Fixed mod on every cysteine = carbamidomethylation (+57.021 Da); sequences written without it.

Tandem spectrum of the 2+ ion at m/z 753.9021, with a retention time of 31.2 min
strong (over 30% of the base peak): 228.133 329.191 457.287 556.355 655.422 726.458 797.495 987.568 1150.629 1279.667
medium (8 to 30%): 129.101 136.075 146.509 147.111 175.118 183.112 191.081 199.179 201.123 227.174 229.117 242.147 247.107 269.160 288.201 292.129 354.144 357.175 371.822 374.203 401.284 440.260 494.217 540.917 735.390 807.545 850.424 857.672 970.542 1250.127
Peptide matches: {"GAVEYW(+3.99)AAVVKPGR": 0.90}
Modifications: oxidation to kynurenine on W6; Monoisotopic mass: 1505.7991 Da; Precursor error: -6.2 ppm
Peaks accounted for:
987.568: y9
797.495: y8
726.458: y7
329.191: y3
1150.629: y10
655.422: y6
228.133: b3
556.355: y5
1279.667: y11
457.287: y4
357.175: b4
970.542: y9-NH3
175.118: y1
229.117: int. VE
136.075: Imm-Y
354.144: int. YW(+3.99)
201.123: int. VE-CO
242.147: int. AAV
440.260: y4-NH3

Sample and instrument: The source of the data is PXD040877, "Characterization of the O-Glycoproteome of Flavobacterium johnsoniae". Origin (species): Flavobacterium johnsoniae UW101. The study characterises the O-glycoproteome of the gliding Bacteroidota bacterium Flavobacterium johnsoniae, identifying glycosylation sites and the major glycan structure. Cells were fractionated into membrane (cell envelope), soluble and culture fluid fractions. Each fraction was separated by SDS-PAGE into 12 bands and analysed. Conditions of this sample: strain: UW101; material: soluble fraction; extract: SDS-PAGE gel bands, trypsin digest. The enzyme used for digestion was trypsin. Analysis was carried out on Orbitrap Fusion Lumos.